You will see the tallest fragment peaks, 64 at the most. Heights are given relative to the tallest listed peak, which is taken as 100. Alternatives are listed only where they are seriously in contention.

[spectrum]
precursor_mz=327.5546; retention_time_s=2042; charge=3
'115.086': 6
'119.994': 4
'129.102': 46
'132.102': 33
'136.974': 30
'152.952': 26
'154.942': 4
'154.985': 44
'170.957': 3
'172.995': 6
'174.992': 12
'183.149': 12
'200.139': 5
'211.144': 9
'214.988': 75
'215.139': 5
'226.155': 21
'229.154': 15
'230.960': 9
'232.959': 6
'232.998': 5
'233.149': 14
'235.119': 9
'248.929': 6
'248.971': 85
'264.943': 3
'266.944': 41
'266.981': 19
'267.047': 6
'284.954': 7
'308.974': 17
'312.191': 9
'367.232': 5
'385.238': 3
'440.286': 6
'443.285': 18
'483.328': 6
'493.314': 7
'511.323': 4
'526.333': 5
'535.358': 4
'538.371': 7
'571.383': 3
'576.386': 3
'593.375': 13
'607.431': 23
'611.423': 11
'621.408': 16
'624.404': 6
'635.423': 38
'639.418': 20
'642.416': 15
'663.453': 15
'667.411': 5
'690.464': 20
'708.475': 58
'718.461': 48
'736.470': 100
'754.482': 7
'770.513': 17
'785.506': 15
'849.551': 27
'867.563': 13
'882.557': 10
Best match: IPKAKPLTL
Reliability: very high
Modifications: none | Calculated monoisotopic mass: 979.6430 Da | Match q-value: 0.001 | Source protein: Stearoyl-CoA desaturase 5 (SCD5, Q86SK9) | Measured neutral mass: 979.642 Da
Peak identities:
y1	132.102
y2	233.149
y4	443.285
y5	571.383
y6	642.416
y7	770.513
y8	867.563
b2	211.144
b5	538.371
b6	635.423
b8	849.551
y2-H2O	215.139
y6-H2O	624.404
a2	183.149
a6	607.431

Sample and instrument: The sample derives from Homo sapiens. Recorded for this sample: strain: C8166; material: T cell line cells; treatment: HIV-1 IIIB infection; extract: HLA class I-bound peptides (W6/32 immunoprecipitation). The peptides went into the measurement without being digested by a protease. Data were collected on Orbitrap Fusion Lumos.